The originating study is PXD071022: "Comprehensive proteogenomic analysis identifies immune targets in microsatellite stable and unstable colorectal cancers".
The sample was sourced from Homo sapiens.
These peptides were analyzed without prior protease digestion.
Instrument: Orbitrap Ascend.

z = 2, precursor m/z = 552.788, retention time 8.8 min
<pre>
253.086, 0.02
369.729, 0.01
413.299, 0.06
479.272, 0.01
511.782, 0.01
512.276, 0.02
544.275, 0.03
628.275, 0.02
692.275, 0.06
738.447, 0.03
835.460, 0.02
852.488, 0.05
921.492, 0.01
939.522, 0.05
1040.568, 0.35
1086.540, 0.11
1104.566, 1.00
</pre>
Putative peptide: RKKPPMNSM[+15.9949] (0.99)
Mods: oxidation on M9
Cleavages seen: 4 of 8
Protein's organism: Homo sapiens
Precursor neutral mass: 1103.561 Da
Order taken from the database: R1-K3, P4-M6
Peaks accounted for:
y2 253.086
b6(2+) 369.729
b3 413.299
precursor-17(2+) 544.275
y6-64 628.275
y6 692.275
b6 738.447
b7-17 835.460
b7 852.488
b8 939.522
precursor 1104.566